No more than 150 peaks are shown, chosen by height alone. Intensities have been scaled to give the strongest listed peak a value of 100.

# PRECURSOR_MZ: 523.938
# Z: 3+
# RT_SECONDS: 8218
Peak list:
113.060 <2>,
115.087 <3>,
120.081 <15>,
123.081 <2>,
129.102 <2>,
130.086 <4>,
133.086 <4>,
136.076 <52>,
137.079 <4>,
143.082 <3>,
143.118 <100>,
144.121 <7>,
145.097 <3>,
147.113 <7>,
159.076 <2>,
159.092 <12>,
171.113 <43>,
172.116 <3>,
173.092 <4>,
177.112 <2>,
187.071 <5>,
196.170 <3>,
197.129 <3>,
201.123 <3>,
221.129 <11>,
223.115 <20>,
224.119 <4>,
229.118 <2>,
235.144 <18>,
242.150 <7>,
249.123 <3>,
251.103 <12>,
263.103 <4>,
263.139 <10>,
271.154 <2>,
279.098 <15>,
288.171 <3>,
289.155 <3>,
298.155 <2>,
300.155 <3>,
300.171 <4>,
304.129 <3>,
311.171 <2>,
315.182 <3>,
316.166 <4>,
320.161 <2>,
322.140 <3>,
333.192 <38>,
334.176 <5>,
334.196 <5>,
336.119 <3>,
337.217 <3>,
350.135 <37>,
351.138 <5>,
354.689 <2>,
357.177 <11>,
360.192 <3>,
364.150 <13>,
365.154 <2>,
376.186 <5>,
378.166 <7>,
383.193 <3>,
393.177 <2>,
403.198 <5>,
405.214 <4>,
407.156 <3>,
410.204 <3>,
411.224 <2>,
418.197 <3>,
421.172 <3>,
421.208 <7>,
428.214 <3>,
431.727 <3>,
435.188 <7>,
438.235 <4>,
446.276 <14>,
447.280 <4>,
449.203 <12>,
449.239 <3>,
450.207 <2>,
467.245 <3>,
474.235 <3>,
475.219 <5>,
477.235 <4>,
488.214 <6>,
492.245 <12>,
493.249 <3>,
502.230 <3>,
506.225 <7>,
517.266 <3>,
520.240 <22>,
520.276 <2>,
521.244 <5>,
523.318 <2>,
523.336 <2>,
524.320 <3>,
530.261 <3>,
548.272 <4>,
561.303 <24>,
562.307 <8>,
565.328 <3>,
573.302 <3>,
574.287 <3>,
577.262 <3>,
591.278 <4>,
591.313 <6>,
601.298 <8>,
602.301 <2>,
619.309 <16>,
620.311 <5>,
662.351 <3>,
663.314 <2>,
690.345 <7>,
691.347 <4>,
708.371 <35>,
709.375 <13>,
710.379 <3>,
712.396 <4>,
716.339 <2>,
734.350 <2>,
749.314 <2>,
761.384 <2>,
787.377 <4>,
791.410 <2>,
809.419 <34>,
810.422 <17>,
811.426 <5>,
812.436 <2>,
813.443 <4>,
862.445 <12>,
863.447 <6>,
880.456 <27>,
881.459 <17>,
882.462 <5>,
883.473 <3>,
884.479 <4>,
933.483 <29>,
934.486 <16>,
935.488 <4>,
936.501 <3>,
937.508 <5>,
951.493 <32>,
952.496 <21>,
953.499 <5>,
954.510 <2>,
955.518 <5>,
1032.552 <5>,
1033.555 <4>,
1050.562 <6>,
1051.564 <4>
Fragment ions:
  147.113 y1 +K
  333.192 y2 +W
  446.276 y3 +I
  561.303 y4 +D
  708.371 y5 +F
  354.689 y5(2+)
  809.419 y6 +T
  405.214 y6(2+)
  880.456 y7 +A
  951.493 y8 +A
  1050.562 y9 +V
  171.113 b2 +GL
  242.150 b3 +A
  357.177 b4 +D
  520.240 b5 +Y
  619.309 b6 +V
  690.345 b7 +A
  761.384 b8 +A
  129.102 y1-H2O
  130.086 y1-NH3
  315.182 y2-H2O
  316.166 y2-NH3
  791.410 y6-H2O
  431.727 y7-H2O(2+)
  933.483 y8-H2O
  467.245 y8-H2O(2+)
  1032.552 y9-H2O
  502.230 b5-H2O
  601.298 b6-H2O
  143.118 a2
  492.245 a5
  591.313 a6
  662.351 a7
  115.087 AA-CO internal
  143.082 AA internal
  145.097 AT-CO internal
  159.076 AD-CO internal
  173.092 AT internal
  187.071 AD internal
  201.123 DI-CO internal
  221.129 TF-CO internal
  229.118 DI internal
  235.144 YV-CO internal
  249.123 TF internal
  251.103 DY-CO internal
  263.103 FD internal
  263.139 YV internal
  279.098 DY internal
  300.155 LAD internal
  300.171 IW internal
  320.161 ATF internal
  334.176 YVA internal
  350.135 ADY internal
  364.150 TFD internal
  376.186 FDI internal
  378.166 DYV internal
  435.188 ATFD internal
  449.203 ADYV internal
  477.235 TFDI internal
  120.081 immonium F
  136.076 immonium Y
  159.092 immonium W
  137.079 immonium Y isotope
  144.121 a2 isotope
  172.116 b2 isotope
  334.196 y2 isotope
  351.138 ADY internal isotope
  365.154 TFD internal isotope
  447.280 y3 isotope
  450.207 ADYV internal isotope
  493.249 a5 isotope
  521.244 b5 isotope
  562.307 y4 isotope
  602.301 b6-H2O isotope
  620.311 b6 isotope
  691.347 b7 isotope
  709.375 y5 isotope
  710.379 y5 2nd isotope
  810.422 y6 isotope
  811.426 y6 2nd isotope
  812.436 y6 3rd isotope
  881.459 y7 isotope
  882.462 y7 2nd isotope
  883.473 y7 3rd isotope
  934.486 y8-H2O isotope
  935.488 y8-H2O 2nd isotope
  952.496 y8 isotope
  953.499 y8 2nd isotope
  954.510 y8 3rd isotope
  1033.555 y9-H2O isotope
  1051.564 y9 isotope
Match: GLADYVAATFDIWK 99%
Mods: none
Elemental formula: C75H108N16O21
Theoretical neutral mass: 1568.7875 Da
Explained intensity: 82%
Cleavages seen: 12 of 13
Protein: FAST kinase domain-containing protein 2, mitochondrial (FASTKD2, Q9NYY8)
Observed mass: 1568.792 Da

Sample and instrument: Sample from Homo sapiens. Cleaved with trypsin. These are HCD spectra.